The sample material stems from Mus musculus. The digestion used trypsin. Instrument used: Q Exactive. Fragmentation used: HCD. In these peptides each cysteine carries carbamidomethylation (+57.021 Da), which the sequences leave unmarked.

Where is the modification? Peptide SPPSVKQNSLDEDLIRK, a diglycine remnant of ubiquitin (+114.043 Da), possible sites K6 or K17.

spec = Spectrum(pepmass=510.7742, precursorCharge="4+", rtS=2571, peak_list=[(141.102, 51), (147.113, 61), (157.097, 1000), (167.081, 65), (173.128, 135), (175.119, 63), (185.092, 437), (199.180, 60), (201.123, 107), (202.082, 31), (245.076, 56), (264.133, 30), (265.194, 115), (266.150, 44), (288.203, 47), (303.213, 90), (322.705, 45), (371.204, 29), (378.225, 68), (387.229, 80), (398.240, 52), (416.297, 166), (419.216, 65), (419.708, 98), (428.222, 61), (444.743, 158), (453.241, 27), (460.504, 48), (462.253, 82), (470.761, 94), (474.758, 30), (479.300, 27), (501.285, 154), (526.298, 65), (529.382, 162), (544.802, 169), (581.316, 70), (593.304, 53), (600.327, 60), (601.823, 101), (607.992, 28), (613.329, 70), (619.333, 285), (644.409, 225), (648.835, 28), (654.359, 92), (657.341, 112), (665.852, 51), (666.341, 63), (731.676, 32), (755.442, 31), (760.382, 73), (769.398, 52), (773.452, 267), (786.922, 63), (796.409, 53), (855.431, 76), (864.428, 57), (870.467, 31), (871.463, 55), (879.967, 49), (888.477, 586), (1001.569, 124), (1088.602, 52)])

The evidence from y5 at 644.409, y6 at 773.452 and y7 at 888.477 fits K6 and not K17. The answer is K6, corresponding to SPPSVK(gg)QNSLDEDLIRK.

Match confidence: 99%
Annotation: 147.113 [y1 +K]; 303.213 [y2 +R]; 416.297 [y3 +I]; 529.382 [y4 +L]; 265.194 [y4++]; 644.409 [y5 +D]; 322.705 [y5++]; 773.452 [y6 +E]; 387.229 [y6++]; 888.477 [y7 +D]; 444.743 [y7++]; 1001.569 [y8 +L]; 501.285 [y8++]; 1088.602 [y9 +S]; 544.802 [y9++]; 601.823 [y10++ +N]; 665.852 [y11++ +Q]; 786.922 [y12++ +K(gg)]; 879.967 [y14++ +SV]; 619.333 [y15+++ +P]; 185.092 [b2 +SP]; 755.442 [y6-H2O]; 378.225 [y6-H2O++]; 870.467 [y7-H2O]; 593.304 [y10-NH3++]; 657.341 [y11-NH3++]; 167.081 [b2-H2O]; 264.133 [b3-H2O]; 157.097 [a2]; 173.128 [int. SL-CO]; 201.123 [int. SL]; 202.082 [int. NS]; 245.076 [int. DE]; 371.204 [int. K(gg)Q]; 526.298 [int. PSVK(gg)]; 654.359 [int. PSVK(gg)Q]